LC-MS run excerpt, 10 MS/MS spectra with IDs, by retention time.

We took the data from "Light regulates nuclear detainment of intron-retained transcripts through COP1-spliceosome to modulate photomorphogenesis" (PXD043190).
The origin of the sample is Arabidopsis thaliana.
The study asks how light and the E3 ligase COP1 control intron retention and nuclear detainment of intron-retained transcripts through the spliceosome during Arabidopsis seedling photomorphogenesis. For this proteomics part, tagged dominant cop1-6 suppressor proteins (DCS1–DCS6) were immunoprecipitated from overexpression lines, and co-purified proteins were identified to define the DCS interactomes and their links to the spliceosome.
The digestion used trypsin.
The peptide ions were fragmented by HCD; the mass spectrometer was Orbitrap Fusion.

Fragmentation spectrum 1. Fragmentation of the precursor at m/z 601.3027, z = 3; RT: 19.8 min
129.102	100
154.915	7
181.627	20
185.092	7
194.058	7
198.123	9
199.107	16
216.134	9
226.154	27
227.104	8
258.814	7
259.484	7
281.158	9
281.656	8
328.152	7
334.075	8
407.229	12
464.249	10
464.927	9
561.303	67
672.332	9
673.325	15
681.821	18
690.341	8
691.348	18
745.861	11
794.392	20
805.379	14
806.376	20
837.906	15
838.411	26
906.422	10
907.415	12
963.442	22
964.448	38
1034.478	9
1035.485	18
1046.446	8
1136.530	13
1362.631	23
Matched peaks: 129.102 is y1-H2O | 561.303 is y5 | 963.442 is y9 | 199.107 is b2-NH3 | 673.325 is y6-NH3 | 805.379 is y7 | 407.229 is y3 | 906.422 is y8 | 464.249 is y4 | 216.134 is b2 | 281.158 is y5++ | 672.332 is y6-H2O | 1034.478 is y10 | 198.123 is b2-H2O | 690.341 is y6 | 328.152 is internal PET
Top hit: KSPKPETAGTDEPGPYK, very high
Modified residues: none
Monoisotopic mass: 1800.8894 Da

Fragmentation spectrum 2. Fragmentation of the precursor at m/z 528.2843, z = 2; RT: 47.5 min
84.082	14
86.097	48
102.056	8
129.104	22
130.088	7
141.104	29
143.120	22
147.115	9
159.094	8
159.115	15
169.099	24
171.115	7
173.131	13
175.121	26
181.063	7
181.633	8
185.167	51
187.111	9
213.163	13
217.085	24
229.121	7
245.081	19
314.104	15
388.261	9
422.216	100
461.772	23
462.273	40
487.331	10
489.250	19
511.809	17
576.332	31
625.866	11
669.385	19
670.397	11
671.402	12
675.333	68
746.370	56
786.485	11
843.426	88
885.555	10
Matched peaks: 422.216 is y7++ | 843.426 is y7 | 675.333 is y5 | 746.370 is y6 | 185.167 is a2 | 86.097 is immonium L/I | 141.104 is internal PA-CO | 175.121 is y1 | 169.099 is internal PA | 489.250 is y4 | 213.163 is b2 | 159.094 is immonium W | 102.056 is immonium E
Top hit: IVPAWNAER, very high
Modified residues: none
Monoisotopic mass: 1054.5560 Da

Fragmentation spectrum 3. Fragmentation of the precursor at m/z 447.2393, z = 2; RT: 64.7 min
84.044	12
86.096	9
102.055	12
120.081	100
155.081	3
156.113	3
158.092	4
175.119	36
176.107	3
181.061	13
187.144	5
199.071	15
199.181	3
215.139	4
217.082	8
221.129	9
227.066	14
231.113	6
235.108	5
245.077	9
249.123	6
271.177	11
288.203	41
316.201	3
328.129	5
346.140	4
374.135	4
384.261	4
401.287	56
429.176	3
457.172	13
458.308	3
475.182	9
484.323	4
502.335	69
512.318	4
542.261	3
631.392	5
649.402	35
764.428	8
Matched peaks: 120.081 is immonium F | 502.335 is y4 | 401.287 is y3 | 288.203 is y2 | 175.119 is y1 | 649.402 is y5 | 227.066 is b2-H2O | 102.055 is a1 | 84.044 is immonium E-H2O | 271.177 is y2-NH3 | 245.077 is b2 | 475.182 is b4-H2O | 86.096 is immonium L/I | 221.129 is internal FT-CO | 764.428 is y6 | 217.082 is a2 | 249.123 is internal FT | 231.113 is internal FT-H2O | 631.392 is y5-H2O | 187.144 is internal TI-CO | 215.139 is internal TI | 158.092 is y1-NH3 | 484.323 is y4-H2O | 384.261 is y3-NH3 | 374.135 is b3-H2O | 316.201 is y5-H2O++
Top hit: EDFTIIR, very high
Modified residues: none
Monoisotopic mass: 892.4654 Da

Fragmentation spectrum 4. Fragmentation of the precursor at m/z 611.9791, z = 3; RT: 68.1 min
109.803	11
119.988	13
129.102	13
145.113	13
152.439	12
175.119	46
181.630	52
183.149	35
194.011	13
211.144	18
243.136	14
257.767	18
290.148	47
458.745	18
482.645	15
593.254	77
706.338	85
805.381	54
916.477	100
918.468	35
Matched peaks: 916.477 is y8 | 706.338 is y6 | 593.254 is y5 | 805.381 is b7 | 290.148 is y2 | 175.119 is y1 | 183.149 is internal LP-CO | 918.468 is b8 | 458.745 is y8++ | 211.144 is internal LP
Top hit: KLAETM[Oxidation]DLPIISTDDR, high
Modified residues: oxidation on M6
Monoisotopic mass: 1832.9190 Da

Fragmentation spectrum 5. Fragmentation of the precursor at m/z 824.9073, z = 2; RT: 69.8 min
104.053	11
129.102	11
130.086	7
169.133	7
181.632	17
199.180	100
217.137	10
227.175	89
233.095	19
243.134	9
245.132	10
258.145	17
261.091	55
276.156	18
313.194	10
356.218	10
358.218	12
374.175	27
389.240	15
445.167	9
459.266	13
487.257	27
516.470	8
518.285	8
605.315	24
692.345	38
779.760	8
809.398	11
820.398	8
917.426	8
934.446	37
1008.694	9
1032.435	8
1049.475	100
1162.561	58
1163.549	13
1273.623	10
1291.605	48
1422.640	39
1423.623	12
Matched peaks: 199.180 is a2 | 1049.475 is y9 | 227.175 is b2 | 1162.561 is y10 | 261.091 is internal ME | 1291.605 is y11 | 1422.640 is y12 | 692.345 is y6 | 934.446 is y8 | 487.257 is b4 | 374.175 is internal LME | 605.315 is y5 | 233.095 is internal ME-CO | 276.156 is y2 | 258.145 is y2-H2O | 389.240 is y3 | 459.266 is a4 | 358.218 is b3 | 104.053 is immonium M | 129.102 is y1-H2O | 245.132 is internal LM | 217.137 is internal LM-CO | 243.134 is internal EI | 445.167 is internal DNQS | 917.426 is y8-NH3 | 820.398 is y7 | 518.285 is y4 | 130.086 is y1-NH3
Top hit: LLMEIDNQSSEIEK, very high
Modified residues: none
Monoisotopic mass: 1647.8026 Da

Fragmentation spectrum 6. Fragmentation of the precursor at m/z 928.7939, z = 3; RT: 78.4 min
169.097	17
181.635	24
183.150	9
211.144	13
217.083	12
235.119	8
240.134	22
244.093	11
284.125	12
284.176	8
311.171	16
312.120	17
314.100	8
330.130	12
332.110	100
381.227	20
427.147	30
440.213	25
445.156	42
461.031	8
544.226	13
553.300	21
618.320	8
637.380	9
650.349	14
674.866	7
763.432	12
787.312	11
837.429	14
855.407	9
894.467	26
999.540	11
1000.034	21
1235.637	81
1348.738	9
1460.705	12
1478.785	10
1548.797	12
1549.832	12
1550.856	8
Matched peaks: 332.110 is internal TDD | 1235.637 is y11 | 445.156 is b4 | 427.147 is b4-H2O | 894.467 is y17++ | 440.213 is internal VNEP | 240.134 is internal PAA | 553.300 is internal PAAAEL | 1000.034 is y19++ iso1 | 381.227 is y3 | 169.097 is internal PA | 312.120 is b3-H2O | 311.171 is internal PAAA | 837.429 is y16-NH3++ | 544.226 is b5 | 211.144 is internal PL | 217.083 is internal TD | 330.130 is b3 | 1548.797 is y14 | 244.093 is internal NE | 999.540 is y19++ | 787.312 is b7 | 1348.738 is y12 | 637.380 is y5 | 183.150 is internal PL-CO | 618.320 is y11++ | 314.100 is internal TDD-H2O | 284.176 is y2 | 235.119 is internal PH | 674.866 is y12++
Top hit: [Acetyl]-ATDDVNEPLPAAAELPATEAEKQPHK, high
Modified residues: acetylation on the N-terminus
Monoisotopic mass: 2783.3614 Da
Organism: Arabidopsis thaliana

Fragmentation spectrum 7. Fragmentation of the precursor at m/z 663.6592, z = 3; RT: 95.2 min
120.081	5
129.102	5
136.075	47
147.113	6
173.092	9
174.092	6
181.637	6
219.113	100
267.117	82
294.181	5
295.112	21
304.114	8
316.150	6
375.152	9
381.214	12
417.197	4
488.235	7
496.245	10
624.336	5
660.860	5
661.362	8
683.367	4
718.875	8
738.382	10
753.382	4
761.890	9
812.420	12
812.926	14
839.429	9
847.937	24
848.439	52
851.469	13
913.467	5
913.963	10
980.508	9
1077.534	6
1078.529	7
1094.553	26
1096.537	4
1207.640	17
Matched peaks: 267.117 is a2 | 136.075 is immonium Y | 1094.553 is y9 | 847.937 is y15++ | 295.112 is b2 | 1207.640 is y10 | 812.926 is y14++ iso1 | 851.469 is y7 | 812.420 is y14++ | 381.214 is y3 | 496.245 is y4 | 913.963 is y16++ iso1 | 738.382 is y6 | 375.152 is internal ATSD | 761.890 is y13++ | 980.508 is y8 | 173.092 is internal AT | 839.429 is y15-NH3++ | 661.362 is y11++ iso1 | 304.114 is internal TSD | 1078.529 is y9-NH3 iso1 | 1077.534 is y9-NH3 | 316.150 is internal SDL | 147.113 is y1 | 120.081 is immonium F | 660.860 is y11++ | 129.102 is y1-H2O | 913.467 is y16++ | 294.181 is y2 | 624.336 is y5 | 417.197 is internal TSDL | 753.382 is y13-NH3++
Top hit: YMATSDLLNELNKDSFK, very high
Modified residues: none
Monoisotopic mass: 1987.9561 Da

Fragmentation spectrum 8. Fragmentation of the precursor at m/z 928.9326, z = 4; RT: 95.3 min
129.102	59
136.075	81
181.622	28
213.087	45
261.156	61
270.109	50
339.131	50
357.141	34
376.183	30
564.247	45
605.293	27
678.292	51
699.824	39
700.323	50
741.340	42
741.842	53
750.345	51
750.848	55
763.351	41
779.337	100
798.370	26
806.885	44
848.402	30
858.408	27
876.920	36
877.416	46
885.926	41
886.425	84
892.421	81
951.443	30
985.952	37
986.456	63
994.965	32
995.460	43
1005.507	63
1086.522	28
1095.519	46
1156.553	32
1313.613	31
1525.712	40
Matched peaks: 779.337 is y7 | 886.425 is b17++ iso1 | 892.421 is y8 | 136.075 is immonium Y | 1005.507 is y9 | 986.456 is b19-NH3++ | 261.156 is y2 | 129.102 is y1-H2O | 750.848 is b14++ iso1 | 741.842 is b14-NH3++ | 678.292 is y6 | 750.345 is b14++ | 270.109 is internal PDG | 700.323 is b13++ iso1 | 877.416 is b17-NH3++ | 213.087 is internal PD | 564.247 is y5 | 806.885 is b15++ | 995.460 is b19++ iso1 | 741.340 is b14-H2O++ | 885.926 is b17++ | 699.824 is b13++ | 985.952 is b19-H2O++ | 876.920 is b17-H2O++ | 357.141 is internal SPDG | 994.965 is b19++ | 376.183 is y3 | 951.443 is b18++ | 848.402 is b16-H2O++ | 798.370 is b15-NH3++
Top hit: KGEATMTLEGHQDTITGMSLSPDGSYLLTNGMDNK, high
Modified residues: none
Monoisotopic mass: 3711.7066 Da

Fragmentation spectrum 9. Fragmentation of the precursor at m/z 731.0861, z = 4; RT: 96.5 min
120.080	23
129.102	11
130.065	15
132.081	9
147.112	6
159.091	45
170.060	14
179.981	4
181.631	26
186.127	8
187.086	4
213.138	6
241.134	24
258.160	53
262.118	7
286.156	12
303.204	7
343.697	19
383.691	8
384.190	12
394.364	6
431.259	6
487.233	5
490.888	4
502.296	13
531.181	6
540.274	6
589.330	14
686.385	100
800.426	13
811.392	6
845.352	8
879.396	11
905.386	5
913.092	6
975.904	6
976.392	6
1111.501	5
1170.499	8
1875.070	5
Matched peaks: 686.385 is y7 | 258.160 is a2 | 159.091 is immonium W | 120.080 is immonium F | 343.697 is y7++ | 589.330 is y6 | 502.296 is y5 | 800.426 is y8 | 286.156 is b2 | 384.190 is internal PSAQ | 879.396 is y23+++ | 129.102 is y1-H2O | 1170.499 is b10-NH3 | 262.118 is internal NF | 303.204 is y3 | 540.274 is internal PSAQGV | 147.112 is y1 | 431.259 is y4 | 487.233 is internal GWDK
Top hit: WVGDGWDKWGDKWDENFNPSAQGVK, high
Modified residues: none
Monoisotopic mass: 2920.3205 Da

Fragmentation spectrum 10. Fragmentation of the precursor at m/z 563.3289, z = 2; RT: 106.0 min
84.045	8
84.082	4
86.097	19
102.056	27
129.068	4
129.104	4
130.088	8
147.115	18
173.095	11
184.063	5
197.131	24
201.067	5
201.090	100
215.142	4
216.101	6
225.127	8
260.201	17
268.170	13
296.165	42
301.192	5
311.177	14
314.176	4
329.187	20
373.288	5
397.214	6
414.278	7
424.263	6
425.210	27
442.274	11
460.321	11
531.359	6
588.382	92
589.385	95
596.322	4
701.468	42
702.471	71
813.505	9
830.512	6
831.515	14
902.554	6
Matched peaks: 201.090 is internal AE | 588.382 is y5 | 296.165 is b3 | 701.468 is y6 | 425.210 is b4 | 102.056 is immonium E | 197.131 is a2 | 329.187 is internal AKE | 86.097 is immonium L/I | 147.115 is y1 | 260.201 is y2 | 311.177 is internal AKE-H2O | 268.170 is a3 | 173.095 is internal AE-CO | 442.274 is y8-H2O++ | 130.088 is y1-NH3 | 84.045 is a1 | 225.127 is b2 | 397.214 is a4 | 830.512 is y7 | 129.104 is y1-H2O | 314.176 is internal LAE | 84.082 is immonium K-NH3
Top hit: [Gln->pyro-Glu]-QLAELAKELK, very high
Modified residues: cyclisation to pyroglutamate on the N-terminus
Monoisotopic mass: 1124.6441 Da